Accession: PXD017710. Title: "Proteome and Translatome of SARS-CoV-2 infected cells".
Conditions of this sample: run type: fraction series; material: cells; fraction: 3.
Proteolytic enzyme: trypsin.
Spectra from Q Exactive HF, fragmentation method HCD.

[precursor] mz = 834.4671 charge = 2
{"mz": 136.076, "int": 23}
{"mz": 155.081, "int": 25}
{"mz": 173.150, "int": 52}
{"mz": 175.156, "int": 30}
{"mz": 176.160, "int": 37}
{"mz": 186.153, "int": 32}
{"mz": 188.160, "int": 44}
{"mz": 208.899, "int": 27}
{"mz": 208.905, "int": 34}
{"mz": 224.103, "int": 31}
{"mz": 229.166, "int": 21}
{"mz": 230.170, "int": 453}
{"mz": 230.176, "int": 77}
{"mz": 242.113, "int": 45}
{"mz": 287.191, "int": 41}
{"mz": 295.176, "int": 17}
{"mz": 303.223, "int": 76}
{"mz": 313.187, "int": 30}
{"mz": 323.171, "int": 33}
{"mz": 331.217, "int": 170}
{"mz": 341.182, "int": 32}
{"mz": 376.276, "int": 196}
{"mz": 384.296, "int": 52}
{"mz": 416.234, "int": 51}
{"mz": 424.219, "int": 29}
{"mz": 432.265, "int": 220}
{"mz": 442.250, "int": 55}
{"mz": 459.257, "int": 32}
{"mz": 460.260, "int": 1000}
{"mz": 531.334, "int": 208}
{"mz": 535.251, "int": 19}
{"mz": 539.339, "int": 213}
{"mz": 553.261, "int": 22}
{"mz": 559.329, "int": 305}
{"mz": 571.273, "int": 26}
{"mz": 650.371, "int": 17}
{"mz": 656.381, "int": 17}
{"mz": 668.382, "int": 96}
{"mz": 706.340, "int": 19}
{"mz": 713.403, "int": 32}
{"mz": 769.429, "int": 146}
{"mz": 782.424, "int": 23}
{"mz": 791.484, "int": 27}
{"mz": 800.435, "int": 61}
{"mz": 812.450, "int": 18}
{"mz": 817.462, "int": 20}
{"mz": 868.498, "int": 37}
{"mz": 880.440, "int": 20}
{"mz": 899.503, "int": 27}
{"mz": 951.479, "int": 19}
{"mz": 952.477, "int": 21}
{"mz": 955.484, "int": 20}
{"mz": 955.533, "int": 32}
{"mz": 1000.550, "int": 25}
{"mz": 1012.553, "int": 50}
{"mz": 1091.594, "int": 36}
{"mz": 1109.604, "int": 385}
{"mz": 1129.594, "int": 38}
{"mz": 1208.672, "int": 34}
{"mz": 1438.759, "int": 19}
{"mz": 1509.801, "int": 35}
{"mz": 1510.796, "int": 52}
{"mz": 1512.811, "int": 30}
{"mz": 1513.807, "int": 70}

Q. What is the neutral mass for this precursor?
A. The value is 1666.920 Da, the product of (m/z − 1.00728) and 2.

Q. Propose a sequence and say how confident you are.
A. {"(+229.16)-TEVPGSVTEYK(+229.16)": 0.99}

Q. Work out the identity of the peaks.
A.
immonium Y 136.076
internal PG 155.081
internal PGS-H2O 224.103
whole tag 230.170
internal PGS 242.113
a1 303.223
b1 331.217
internal VPGS 341.182
y1 376.276
a2 432.265
b2-H2O 442.250
b2 460.260
a3 531.334
y2 539.339
b3 559.329
internal PGSVTE 571.273
y3-H2O 650.371
b4 656.381
y3 668.382
b5 713.403
y4 769.429
b6-H2O 782.424
b6 800.435
y5 868.498
b7 899.503
y6 955.533
b8 1000.550
y7 1012.553
y8-H2O 1091.594
y8 1109.604
b9 1129.594
y9 1208.672

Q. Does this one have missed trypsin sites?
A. No missed cleavages.

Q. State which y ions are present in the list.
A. y1, y2, y3, y4, y5, y6, y7, y8 and y9.

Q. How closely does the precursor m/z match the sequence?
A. The expected m/z is 834.4665, making the error +0.8 ppm.